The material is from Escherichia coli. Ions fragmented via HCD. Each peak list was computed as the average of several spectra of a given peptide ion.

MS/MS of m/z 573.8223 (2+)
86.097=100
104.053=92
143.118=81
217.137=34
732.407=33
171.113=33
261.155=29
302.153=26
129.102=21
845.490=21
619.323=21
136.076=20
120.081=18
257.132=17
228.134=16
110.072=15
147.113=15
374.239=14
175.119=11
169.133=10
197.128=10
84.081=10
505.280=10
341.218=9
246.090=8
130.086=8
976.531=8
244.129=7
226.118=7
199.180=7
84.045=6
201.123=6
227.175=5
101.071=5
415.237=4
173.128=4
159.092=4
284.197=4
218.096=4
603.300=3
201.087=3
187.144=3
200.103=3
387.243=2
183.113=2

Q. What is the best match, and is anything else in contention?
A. GLMLLNMLNK
ID confidence: 99%

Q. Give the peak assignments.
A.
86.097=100 imm L/I
104.053=92 imm M
143.118=81 a2
217.137=34 unassigned
732.407=33 y6
171.113=33 b2
261.155=29 y2
302.153=26 b3
129.102=21 y1-H2O
845.490=21 y7
619.323=21 y5
136.076=20 unassigned
120.081=18 unassigned
257.132=17 unassigned
228.134=16 internal LN
110.072=15 unassigned
147.113=15 y1
374.239=14 y3
175.119=11 unassigned
169.133=10 unassigned
197.128=10 unassigned
84.081=10 imm K-NH3
505.280=10 y4
341.218=9 internal LLN
246.090=8 internal NM
130.086=8 y1-NH3
976.531=8 y8
244.129=7 y2-NH3
226.118=7 unassigned
199.180=7 internal LL-CO
84.045=6 unassigned
201.123=6 unassigned
227.175=5 internal LL
101.071=5 unassigned
415.237=4 b4
173.128=4 unassigned
159.092=4 unassigned
284.197=4 unassigned
218.096=4 internal NM-CO
603.300=3 unassigned
201.087=3 unassigned
187.144=3 unassigned
200.103=3 unassigned
387.243=2 a4
183.113=2 unassigned

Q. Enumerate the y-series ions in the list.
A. y1, y2, y3, y4, y5, y6, y7 and y8.

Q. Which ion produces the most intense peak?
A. m/z 86.097 is labelled imm L/I, which refers to the immonium ion of leucine or isoleucine.

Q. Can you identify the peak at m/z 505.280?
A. The ion observed at m/z 505.280 is y4. It represents the last 4 residues (MLNK), charge 1+.